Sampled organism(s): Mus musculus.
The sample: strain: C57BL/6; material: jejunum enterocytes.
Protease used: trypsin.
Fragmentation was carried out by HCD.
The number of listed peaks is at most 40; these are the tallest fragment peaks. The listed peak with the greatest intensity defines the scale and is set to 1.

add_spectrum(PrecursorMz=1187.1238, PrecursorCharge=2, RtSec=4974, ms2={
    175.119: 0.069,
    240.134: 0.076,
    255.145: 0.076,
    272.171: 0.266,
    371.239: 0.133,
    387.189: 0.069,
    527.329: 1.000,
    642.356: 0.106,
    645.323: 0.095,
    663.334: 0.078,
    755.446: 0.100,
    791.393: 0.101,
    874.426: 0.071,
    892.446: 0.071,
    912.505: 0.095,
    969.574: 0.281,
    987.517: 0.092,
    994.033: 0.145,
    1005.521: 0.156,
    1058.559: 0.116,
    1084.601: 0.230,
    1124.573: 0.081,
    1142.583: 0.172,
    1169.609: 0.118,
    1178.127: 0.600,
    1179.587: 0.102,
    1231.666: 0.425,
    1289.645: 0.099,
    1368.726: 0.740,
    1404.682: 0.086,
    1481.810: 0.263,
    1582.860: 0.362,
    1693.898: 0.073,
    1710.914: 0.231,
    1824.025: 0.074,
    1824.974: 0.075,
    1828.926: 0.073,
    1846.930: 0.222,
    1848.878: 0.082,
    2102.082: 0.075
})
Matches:
- EKEYLQTLHFDTLLDGVVPR, confident
Mods: none
Chemical formula: C108H169N27O33
Theoretical neutral mass: 2372.2376 Da
Explained intensity: 94%
Bonds covered: 16 of 19
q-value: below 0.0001
Residues the ladder does not order: E1-K2, T12-L13, G16-V17
Peaks accounted for: 175.119 (y1), 240.134 (b2-H2O), 255.145 (y2-NH3), 272.171 (y2), 371.239 (y3), 387.189 (b3), 527.329 (y5), 642.356 (y6), 645.323 (b10++), 663.334 (b5), 755.446 (y7), 791.393 (b6), 874.426 (b7-H2O), 892.446 (b7), 912.505 (y16++), 969.574 (y9), 987.517 (b8-H2O), 994.033 (y17++), 1005.521 (b8), 1058.559 (y18++), 1084.601 (y10), 1124.573 (b9-H2O), 1142.583 (b9), 1178.127 (prec-H2O++), 1231.666 (y11), 1289.645 (b10), 1368.726 (y12), 1404.682 (b11), 1481.810 (y13), 1582.860 (y14), 1693.898 (y15-NH3), 1710.914 (y15), 1828.926 (b15-H2O), 1846.930 (b15), 2102.082 (b18)